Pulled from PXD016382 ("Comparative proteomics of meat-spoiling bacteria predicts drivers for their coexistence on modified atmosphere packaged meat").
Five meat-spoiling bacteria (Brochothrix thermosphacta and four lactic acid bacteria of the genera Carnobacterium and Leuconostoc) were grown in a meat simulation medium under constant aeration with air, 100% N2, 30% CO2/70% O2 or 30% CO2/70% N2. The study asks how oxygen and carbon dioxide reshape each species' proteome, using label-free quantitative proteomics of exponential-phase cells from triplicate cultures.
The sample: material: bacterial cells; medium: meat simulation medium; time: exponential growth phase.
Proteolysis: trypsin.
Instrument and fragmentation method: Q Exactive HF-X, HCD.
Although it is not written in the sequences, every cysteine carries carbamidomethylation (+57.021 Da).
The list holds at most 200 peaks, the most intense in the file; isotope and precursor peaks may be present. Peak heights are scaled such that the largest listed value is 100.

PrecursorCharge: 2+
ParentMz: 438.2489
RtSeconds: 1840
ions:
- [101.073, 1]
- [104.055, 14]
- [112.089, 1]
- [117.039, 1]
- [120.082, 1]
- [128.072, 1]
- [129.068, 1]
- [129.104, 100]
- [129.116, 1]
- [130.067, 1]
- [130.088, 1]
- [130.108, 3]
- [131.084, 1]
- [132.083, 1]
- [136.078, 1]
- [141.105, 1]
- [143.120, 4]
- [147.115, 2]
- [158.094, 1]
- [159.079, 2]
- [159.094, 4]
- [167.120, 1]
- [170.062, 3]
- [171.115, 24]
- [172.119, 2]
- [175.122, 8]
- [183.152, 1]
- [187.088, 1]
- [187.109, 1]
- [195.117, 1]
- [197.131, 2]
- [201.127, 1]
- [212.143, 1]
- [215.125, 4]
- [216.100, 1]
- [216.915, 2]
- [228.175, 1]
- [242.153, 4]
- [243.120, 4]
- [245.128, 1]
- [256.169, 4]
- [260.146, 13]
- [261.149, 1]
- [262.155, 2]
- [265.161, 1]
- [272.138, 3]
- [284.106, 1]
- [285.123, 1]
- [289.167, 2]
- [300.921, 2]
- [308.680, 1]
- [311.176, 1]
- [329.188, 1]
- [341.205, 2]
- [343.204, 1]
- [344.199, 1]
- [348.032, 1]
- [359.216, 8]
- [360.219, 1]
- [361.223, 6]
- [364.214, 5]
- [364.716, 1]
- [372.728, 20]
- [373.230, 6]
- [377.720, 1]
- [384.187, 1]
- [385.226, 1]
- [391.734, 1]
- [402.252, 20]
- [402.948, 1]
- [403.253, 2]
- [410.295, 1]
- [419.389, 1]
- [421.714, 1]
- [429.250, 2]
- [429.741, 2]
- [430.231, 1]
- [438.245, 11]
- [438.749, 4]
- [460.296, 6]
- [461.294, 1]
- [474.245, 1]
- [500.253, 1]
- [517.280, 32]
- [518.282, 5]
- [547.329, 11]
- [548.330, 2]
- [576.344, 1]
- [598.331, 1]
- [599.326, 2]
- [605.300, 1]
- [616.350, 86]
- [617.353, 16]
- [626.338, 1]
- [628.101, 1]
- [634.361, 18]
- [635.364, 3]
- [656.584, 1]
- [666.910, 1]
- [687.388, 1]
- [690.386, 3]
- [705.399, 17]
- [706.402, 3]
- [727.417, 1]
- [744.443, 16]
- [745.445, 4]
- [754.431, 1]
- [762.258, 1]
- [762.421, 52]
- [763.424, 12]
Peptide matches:
* MKVDLNR (high, 99%)
Modifications: none
Elemental formula: C36H66N12O11S
Cleavages seen: 6 of 6
Protein match: UPF0291 protein BTBSAS_100005 (BTBSAS_100005, A0A1D2LT98)
Protein positions: 1-7
Species: Brochothrix thermosphacta
Measured neutral mass: 874.483 Da
Identified fragments:
104.055 M immonium
112.089 R-NH3 immonium
129.116 R immonium
158.094 y1-NH3
175.122 y1
228.175 int. KV
243.120 b2-NH3
260.146 b2
261.149 b2 isotope
272.138 y2-NH3
289.167 y2
308.680 y5++
341.205 b3-H2O
343.204 int. KVD
359.216 b3
360.219 b3 isotope
364.214 y6-NH3++
364.716 y6-NH3++ isotope
372.728 y6++
373.230 y6++ isotope
385.226 y3-NH3
402.252 y3
403.253 y3 isotope
438.245 parent++
438.749 parent++ isotope
474.245 b4
500.253 y4-NH3
517.280 y4
518.282 y4 isotope
599.326 y5-NH3
616.350 y5
617.353 y5 isotope
727.417 y6-NH3
744.443 y6
745.445 y6 isotope